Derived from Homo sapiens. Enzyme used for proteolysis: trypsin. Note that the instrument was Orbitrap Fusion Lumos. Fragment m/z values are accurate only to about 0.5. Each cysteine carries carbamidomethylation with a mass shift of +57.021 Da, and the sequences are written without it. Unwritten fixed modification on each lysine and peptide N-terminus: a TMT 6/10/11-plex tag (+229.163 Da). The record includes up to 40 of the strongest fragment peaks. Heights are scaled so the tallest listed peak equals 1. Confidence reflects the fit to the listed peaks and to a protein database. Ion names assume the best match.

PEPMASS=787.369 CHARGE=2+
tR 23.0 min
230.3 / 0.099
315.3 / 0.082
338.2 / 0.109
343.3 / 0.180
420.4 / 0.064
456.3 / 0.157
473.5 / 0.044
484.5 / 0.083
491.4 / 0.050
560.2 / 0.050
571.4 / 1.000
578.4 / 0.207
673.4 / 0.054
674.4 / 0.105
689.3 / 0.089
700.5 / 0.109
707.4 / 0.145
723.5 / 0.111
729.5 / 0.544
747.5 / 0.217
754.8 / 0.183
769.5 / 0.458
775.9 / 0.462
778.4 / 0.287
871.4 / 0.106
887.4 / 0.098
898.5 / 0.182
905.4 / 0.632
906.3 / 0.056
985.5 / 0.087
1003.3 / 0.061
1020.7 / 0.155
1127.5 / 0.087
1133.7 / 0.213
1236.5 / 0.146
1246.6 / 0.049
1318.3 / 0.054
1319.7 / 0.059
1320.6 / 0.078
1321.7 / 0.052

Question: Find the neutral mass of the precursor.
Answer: (m/z − 1.00728) × 2 = 1572.723 Da.

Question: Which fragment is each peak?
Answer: y4 (420.4) | y5 (491.4) | y6 (578.4) | y7 (707.4) | y9 (1003.3) | b1 (343.3) | b2 (456.3) | b3 (571.4) | b4 (700.5) | y7-H2O (689.3) | y9-H3PO4 (905.4) | b5-H3PO4 (769.5) | b6-H3PO4 (898.5) | b7-H3PO4 (985.5) | b9-H3PO4 (1127.5) | a1 (315.3) | precursor-H2O^2+ (778.4) | y9-H3PO4 M+1 (906.3)

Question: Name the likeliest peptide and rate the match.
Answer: LLDES[+79.9663]ESAASSR, probability 99%

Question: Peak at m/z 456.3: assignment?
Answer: m/z 456.3 is b2: the first 2 residues (LL), charge 1+.